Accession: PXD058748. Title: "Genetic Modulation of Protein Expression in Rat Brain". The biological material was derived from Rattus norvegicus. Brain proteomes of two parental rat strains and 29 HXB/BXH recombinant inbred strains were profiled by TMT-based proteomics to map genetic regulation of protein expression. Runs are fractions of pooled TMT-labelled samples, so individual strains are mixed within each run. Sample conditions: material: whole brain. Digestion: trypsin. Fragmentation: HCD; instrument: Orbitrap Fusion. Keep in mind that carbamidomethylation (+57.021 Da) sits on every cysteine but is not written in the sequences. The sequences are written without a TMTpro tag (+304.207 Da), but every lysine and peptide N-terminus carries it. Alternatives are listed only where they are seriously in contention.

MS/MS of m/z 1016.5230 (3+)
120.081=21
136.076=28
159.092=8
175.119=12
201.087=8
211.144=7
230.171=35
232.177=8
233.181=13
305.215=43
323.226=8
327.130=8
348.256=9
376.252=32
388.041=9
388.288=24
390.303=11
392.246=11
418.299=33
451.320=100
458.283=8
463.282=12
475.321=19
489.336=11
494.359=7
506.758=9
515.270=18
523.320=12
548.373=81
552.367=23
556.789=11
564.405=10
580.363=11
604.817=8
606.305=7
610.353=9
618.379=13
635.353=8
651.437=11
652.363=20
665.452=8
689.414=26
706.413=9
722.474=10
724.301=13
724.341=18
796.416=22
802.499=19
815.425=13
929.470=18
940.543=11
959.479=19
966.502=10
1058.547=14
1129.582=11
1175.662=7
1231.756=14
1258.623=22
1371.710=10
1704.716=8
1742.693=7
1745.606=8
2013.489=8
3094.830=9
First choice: AFEYNM[Oxidation]QIFSELDQAGSMLTK
Match probability: 90%
Modifications: oxidation on M6
Molecular formula: C123[13C]14H213N27[15N]4O42S2
Calculated mass: 3046.5277 Da
Mass error: +6.4 ppm
Protein: Heme oxygenase 2 (Hmox2, P23711)
Residues the ladder does not order: M6-A15, G16-M18
Annotation: 120.081 is Imm-F, 136.076 is Imm-Y, 305.215 is tag ion, 348.256 is a1, 376.252 is b1, 451.320 is y1, 523.320 is b2, 552.367 is y2, 652.363 is b3, 665.452 is y3, 815.425 is b4, 929.470 is b5, 940.543 is y6